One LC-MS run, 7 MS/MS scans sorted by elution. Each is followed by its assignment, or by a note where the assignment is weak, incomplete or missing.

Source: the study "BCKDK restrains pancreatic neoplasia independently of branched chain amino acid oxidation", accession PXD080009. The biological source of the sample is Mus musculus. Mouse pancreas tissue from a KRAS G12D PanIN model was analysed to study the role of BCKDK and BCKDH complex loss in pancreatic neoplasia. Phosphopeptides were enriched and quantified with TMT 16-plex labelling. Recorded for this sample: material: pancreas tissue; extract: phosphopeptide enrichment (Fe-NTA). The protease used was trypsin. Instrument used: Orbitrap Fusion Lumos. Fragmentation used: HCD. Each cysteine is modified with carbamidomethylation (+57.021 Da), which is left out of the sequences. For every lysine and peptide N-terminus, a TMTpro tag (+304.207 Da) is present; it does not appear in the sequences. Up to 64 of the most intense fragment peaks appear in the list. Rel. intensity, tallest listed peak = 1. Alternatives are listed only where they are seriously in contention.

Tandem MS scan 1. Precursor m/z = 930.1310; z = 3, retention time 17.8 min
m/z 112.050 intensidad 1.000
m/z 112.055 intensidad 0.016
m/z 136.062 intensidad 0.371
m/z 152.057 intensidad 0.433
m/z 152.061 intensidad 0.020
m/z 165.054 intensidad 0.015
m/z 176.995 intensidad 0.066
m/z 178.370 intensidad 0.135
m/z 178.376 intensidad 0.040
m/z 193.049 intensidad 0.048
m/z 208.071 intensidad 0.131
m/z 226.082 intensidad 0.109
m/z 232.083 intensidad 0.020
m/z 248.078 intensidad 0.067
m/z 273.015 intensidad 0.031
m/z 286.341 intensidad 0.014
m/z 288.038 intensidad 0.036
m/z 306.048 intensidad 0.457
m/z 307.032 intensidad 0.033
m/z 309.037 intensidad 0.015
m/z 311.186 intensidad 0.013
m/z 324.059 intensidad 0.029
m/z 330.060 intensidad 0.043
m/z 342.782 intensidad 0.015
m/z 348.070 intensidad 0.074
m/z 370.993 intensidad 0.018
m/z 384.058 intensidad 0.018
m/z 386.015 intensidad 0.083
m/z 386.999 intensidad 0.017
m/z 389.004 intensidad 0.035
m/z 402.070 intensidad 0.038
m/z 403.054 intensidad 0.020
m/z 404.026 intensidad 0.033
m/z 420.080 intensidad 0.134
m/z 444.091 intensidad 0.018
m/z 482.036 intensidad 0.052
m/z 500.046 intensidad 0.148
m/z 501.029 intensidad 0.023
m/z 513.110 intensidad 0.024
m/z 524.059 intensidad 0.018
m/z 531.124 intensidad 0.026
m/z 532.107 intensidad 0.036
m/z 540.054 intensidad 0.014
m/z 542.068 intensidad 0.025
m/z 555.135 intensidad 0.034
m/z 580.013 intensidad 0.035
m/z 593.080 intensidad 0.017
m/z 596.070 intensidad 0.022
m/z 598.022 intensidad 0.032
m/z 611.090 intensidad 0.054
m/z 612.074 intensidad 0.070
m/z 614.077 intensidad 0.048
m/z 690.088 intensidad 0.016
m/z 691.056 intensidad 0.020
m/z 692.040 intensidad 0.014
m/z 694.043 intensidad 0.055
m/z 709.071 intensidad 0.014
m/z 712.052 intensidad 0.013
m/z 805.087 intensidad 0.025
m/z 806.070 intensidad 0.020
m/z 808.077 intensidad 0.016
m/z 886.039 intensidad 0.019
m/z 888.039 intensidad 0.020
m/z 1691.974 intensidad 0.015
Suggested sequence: unassigned
Observed mass: 2787.371 Da

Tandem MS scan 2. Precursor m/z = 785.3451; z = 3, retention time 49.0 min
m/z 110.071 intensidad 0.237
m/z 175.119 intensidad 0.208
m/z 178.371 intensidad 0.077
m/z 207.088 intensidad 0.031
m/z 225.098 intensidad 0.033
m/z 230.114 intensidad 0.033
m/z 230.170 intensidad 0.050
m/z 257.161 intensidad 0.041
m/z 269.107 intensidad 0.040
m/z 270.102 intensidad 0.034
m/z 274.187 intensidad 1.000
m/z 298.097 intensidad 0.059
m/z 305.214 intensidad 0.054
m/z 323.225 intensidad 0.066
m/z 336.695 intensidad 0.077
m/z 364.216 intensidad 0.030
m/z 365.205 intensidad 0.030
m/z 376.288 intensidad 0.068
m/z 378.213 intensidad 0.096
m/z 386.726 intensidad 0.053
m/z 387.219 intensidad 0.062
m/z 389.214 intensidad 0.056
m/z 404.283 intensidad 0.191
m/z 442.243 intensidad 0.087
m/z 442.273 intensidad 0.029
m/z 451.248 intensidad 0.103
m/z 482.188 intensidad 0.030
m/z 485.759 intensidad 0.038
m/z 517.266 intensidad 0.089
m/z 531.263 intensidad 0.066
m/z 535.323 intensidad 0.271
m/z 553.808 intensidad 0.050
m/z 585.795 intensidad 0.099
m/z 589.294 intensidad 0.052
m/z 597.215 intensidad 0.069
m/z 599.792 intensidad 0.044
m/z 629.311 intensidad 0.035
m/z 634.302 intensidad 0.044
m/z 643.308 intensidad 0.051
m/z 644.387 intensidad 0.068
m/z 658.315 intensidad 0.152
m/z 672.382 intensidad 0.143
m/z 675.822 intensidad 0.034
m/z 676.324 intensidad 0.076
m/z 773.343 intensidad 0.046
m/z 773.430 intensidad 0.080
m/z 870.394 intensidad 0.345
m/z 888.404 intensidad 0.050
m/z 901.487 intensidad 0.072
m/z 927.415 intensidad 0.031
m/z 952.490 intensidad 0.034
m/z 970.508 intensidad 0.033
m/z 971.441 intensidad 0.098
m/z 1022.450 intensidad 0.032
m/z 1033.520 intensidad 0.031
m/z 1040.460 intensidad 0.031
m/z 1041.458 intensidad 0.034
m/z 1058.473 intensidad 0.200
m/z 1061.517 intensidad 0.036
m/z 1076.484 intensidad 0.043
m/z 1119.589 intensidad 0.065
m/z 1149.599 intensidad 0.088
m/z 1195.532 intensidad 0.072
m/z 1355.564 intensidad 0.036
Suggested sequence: VMHTQCHSTPDS[+79.9663]AEDVR (confidence 65%) / VMHTQCHST[+79.9663]PDSAEDVR (confidence 30%)
Positional isomers that this scan does not fully resolve.
Observed mass: 2353.013 Da
What each peak is (top candidate): 274.187 -> y2; 870.394 -> y8-98; 535.323 -> b2; 110.071 -> imm(H); 175.119 -> y1; 1058.473 -> y10-98; 404.283 -> b1; 658.315 -> y6-98; 672.382 -> b3; 451.248 -> b5^2; 971.441 -> y9-98; 378.213 -> b4-18^2; 442.243 -> b5-18^2; 773.430 -> b4; 336.695 -> b3^2; 1195.532 -> y11-98; 901.487 -> b5; 376.288 -> a1; 644.387 -> a3; 531.263 -> b6^2; 387.219 -> b4^2; 298.097 -> internal CH; 389.214 -> y3; 305.214 -> tag ion; 589.294 -> y5; 643.308 -> b8^2; 773.343 -> y7-98; 634.302 -> b8-18^2; 599.792 -> b7^2; 257.161 -> y2-17; 269.107 -> internal MH; 1355.564 -> y12-98; 1061.517 -> b6; 270.102 -> internal CH-28; 230.114 -> internal TQ; 225.098 -> internal HS; 207.088 -> internal HS-18; 1033.520 -> a6

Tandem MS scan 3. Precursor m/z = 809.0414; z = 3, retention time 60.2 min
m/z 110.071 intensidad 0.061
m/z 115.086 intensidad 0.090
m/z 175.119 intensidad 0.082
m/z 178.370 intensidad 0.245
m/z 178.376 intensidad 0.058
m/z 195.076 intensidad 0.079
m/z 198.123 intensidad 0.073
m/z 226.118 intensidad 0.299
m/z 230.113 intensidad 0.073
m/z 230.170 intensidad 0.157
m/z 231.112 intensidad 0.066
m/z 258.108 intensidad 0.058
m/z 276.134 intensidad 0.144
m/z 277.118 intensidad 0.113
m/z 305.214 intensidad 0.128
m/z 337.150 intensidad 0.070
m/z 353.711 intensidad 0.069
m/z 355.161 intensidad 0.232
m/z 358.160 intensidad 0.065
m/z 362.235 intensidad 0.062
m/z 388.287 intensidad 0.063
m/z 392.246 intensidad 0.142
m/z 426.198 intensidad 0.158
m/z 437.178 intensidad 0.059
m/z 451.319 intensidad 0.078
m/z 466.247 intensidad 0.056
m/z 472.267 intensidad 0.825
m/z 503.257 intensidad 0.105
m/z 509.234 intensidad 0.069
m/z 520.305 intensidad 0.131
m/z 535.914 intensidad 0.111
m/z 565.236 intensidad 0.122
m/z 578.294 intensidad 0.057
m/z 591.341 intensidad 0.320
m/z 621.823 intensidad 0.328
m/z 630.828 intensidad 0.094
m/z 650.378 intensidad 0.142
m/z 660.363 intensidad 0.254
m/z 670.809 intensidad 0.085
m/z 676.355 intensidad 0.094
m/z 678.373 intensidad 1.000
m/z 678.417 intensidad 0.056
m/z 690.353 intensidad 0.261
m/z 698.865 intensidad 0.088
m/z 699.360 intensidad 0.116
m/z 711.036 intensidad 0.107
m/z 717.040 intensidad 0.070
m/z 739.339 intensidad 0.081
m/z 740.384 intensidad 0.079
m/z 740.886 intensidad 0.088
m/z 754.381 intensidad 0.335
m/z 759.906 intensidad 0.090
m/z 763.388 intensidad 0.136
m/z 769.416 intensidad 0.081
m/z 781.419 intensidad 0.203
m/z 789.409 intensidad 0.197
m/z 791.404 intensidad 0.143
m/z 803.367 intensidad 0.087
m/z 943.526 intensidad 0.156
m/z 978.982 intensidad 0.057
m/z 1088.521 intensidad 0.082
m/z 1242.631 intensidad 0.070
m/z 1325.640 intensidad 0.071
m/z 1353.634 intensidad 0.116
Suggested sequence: no confident match
Observed mass: 2424.102 Da

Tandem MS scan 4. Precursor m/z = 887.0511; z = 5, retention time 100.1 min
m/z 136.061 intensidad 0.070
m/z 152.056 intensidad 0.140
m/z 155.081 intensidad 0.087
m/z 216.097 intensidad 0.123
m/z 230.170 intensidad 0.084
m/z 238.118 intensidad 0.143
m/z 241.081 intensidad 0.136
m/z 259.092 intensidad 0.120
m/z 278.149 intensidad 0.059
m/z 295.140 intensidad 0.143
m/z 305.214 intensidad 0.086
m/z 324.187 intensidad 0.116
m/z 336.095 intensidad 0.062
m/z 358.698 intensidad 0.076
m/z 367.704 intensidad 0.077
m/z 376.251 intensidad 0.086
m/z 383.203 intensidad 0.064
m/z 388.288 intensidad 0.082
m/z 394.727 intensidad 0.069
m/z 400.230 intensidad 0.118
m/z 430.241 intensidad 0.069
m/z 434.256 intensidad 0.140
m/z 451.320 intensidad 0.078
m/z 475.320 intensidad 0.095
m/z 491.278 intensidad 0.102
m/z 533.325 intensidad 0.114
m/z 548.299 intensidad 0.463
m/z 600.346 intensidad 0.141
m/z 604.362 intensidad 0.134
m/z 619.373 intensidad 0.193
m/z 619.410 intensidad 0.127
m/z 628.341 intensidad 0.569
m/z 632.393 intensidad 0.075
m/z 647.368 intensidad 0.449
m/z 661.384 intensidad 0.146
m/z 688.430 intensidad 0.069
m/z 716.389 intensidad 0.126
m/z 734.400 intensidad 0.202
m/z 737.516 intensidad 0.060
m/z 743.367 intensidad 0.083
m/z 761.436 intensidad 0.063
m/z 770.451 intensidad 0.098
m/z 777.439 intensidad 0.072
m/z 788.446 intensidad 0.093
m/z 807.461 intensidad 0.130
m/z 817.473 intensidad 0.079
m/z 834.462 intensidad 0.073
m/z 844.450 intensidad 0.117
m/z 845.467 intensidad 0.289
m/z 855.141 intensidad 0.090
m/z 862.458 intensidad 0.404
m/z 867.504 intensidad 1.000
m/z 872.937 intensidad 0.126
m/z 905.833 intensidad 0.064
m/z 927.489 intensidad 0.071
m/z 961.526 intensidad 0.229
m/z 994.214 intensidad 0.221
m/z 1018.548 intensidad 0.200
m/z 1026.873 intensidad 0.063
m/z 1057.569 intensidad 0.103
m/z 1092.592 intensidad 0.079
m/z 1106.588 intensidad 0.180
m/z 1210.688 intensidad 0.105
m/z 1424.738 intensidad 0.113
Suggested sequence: GEGVSQVGPGT[+79.9663]PPAPES[+79.9663]PRKPISGVQGNDPGISLPQR (confidence 80%) / GEGVSQVGPGT[+79.9663]PPAPESPRKPIS[+79.9663]GVQGNDPGISLPQR (confidence 5%)
Positional isomers that this scan does not fully resolve.
Observed mass: 4430.219 Da
What each peak is (top candidate): 867.504 -> y8; 548.299 -> b3; 647.368 -> b4; 862.458 -> b6; 961.526 -> b7; 734.400 -> b5; 1018.548 -> b8; 619.373 -> a4; 600.346 -> y5; 434.256 -> y8^2; 807.461 -> y20^3; 716.389 -> b5-18; 216.097 -> internal SQ; 400.230 -> y3; 844.450 -> b6-18; 1210.688 -> y20^2; 491.278 -> b2; 770.451 -> y7; 155.081 -> internal GP; 305.214 -> tag ion; 834.462 -> a6; 383.203 -> y3-17; 1026.873 -> y26^3; 336.095 -> internal PGT[+79.9663]

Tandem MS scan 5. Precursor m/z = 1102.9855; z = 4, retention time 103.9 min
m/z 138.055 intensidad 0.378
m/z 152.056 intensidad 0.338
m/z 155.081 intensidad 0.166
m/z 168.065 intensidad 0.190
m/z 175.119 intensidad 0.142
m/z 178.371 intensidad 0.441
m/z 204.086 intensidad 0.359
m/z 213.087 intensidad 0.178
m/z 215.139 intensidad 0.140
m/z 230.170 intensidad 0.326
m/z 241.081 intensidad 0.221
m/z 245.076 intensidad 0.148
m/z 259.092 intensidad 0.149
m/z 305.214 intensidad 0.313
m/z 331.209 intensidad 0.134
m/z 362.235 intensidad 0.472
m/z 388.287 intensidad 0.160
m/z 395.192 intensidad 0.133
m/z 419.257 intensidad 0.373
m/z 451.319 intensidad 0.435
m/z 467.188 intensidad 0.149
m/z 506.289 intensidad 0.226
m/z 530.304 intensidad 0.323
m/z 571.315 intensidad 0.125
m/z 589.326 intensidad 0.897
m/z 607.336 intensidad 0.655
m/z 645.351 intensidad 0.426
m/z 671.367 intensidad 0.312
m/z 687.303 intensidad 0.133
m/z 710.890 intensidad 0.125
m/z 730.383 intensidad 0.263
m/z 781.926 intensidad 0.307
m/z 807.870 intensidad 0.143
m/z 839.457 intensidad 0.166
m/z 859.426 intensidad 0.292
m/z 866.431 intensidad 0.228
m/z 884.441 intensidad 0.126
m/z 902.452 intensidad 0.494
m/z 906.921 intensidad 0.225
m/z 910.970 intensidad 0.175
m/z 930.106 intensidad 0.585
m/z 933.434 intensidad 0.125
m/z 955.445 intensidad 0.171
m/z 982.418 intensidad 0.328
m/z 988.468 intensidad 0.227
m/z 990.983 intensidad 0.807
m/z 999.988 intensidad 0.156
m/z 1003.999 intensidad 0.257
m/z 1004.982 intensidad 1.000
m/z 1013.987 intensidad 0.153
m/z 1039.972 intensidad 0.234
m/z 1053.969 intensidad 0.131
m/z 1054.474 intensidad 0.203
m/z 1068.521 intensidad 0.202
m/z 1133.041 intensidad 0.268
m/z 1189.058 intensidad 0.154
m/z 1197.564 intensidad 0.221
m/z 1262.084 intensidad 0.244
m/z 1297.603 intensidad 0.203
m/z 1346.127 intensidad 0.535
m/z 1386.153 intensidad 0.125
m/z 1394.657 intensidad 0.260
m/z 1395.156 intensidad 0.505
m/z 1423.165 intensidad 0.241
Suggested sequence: NSTPS[+79.9663]EPDS[+79.9663]GQGPPAEEEEGEEEAAKEEAEAQGVR (confidence 45%) / NST[+79.9663]PSEPDS[+79.9663]GQGPPAEEEEGEEEAAKEEAEAQGVR (confidence 45%) / NST[+79.9663]PS[+79.9663]EPDSGQGPPAEEEEGEEEAAKEEAEAQGVR (confidence 5%)
Positional isomers that this scan does not fully resolve.
Observed mass: 4407.913 Da
What each peak is (top candidate): 589.326 -> b3-18; 607.336 -> b3; 930.106 -> y23^3; 1346.127 -> y22^2; 1395.156 -> y23^2 M+1; 902.452 -> b6-98; 419.257 -> b1; 982.418 -> b6-18; 530.304 -> y5; 305.214 -> tag ion; 781.926 -> y12^2; 859.426 -> y8; 1133.041 -> y18^2; 730.383 -> y7; 1394.657 -> y23^2; 1003.999 -> y16^2; 1262.084 -> y20^2; 1423.165 -> y24^2; 988.468 -> y9; 506.289 -> b2; 1197.564 -> y19^2; 241.081 -> internal EE-18; 1297.603 -> y21^2; 1068.521 -> y17^2; 213.087 -> internal PD; 910.970 -> y14^2; 155.081 -> internal GP; 1189.058 -> y19-17^2; 259.092 -> internal EE; 175.119 -> y1; 331.209 -> y3; 395.192 -> internal PPAE; 710.890 -> y10^2; 1386.153 -> y23-17^2

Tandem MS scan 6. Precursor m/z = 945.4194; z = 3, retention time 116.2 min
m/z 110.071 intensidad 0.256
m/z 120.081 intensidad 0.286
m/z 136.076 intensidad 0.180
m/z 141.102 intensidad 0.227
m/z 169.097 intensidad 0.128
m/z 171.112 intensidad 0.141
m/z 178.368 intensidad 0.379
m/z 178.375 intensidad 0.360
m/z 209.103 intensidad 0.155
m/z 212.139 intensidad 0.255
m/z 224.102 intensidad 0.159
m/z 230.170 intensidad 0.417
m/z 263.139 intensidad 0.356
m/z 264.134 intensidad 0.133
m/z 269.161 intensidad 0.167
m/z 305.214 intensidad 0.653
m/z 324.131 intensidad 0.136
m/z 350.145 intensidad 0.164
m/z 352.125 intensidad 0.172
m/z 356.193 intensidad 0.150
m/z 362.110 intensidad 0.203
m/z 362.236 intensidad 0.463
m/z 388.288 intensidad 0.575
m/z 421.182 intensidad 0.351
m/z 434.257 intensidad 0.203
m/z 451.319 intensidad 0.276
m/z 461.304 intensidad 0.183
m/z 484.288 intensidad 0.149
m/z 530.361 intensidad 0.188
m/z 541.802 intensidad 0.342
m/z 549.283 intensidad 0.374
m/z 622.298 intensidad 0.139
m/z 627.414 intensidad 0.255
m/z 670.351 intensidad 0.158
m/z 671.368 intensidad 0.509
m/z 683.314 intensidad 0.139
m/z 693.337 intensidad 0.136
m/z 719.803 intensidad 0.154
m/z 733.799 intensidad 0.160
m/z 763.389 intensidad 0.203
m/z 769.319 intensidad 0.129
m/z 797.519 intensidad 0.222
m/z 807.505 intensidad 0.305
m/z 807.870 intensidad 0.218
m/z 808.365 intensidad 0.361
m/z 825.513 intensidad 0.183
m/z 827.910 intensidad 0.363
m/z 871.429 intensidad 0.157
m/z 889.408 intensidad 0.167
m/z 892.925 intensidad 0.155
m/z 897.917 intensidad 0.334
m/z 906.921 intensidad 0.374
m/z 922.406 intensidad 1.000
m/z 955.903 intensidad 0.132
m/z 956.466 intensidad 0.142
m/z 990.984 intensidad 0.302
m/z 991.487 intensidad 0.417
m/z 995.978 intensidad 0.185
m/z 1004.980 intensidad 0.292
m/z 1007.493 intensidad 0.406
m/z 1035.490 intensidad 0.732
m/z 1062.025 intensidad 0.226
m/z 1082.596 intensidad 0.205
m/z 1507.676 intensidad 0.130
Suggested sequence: unassigned
Observed mass: 2833.236 Da

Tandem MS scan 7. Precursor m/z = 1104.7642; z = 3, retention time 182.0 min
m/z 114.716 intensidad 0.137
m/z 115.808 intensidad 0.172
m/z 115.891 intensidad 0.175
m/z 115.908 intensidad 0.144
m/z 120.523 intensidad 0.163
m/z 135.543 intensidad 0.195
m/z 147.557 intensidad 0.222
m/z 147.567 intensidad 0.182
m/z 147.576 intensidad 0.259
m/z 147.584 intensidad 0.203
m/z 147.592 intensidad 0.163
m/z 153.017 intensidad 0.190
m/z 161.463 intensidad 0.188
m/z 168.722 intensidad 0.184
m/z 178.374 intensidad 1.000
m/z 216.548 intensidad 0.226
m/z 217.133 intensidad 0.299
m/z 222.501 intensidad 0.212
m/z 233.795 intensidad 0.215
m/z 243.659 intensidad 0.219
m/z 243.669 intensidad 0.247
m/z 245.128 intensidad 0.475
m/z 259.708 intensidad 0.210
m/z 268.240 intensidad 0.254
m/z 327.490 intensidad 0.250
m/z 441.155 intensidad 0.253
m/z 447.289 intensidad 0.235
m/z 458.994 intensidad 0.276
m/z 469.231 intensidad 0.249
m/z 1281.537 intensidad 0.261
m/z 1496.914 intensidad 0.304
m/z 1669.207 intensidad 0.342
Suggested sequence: no confident match
Observed mass: 3311.271 Da